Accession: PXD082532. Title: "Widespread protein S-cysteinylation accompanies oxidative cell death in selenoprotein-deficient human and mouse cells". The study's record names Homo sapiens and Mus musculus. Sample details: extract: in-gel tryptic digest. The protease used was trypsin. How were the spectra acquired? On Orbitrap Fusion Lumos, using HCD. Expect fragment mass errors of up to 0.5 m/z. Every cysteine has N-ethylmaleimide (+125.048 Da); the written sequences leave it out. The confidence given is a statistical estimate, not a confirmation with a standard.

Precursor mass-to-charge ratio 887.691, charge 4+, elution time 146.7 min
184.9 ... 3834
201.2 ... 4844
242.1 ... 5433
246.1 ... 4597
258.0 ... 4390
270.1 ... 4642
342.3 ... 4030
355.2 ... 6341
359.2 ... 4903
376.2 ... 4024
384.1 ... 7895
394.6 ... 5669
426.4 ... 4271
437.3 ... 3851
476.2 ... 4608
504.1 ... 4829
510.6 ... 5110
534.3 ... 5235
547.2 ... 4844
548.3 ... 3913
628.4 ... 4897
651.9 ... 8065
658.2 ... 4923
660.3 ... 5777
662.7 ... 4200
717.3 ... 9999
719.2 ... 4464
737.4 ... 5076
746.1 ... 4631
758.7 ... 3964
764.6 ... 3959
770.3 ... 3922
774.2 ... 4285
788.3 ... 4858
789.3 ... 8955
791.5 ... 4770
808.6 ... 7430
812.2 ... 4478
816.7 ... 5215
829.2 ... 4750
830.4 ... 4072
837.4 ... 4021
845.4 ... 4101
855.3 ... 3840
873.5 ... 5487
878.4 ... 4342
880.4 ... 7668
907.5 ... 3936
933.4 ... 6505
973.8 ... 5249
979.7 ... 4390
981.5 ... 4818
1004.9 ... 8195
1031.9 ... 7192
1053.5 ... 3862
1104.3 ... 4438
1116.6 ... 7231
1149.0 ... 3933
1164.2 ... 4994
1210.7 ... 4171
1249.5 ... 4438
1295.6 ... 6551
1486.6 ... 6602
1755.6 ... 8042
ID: [Acetyl]-FQSAAIGALQEASEAYLVGLFEDTNLCAIHAK
ID confidence: very likely, 90%
Formula: C159H243N39O51S | Theoretical neutral mass: 3546.7341 Da | Backbone bonds with an ion: 11 of 31
Matched peaks:
m/z 355.2: y3
m/z 476.2: b4
m/z 547.2: b5
m/z 660.3: b6
m/z 717.3: b7
m/z 788.3: b8
m/z 880.4: y7
m/z 1031.9: b20(2+)
m/z 1116.6: y19(2+)
m/z 1210.7: y10
m/z 1486.6: y12
m/z 1755.6: y15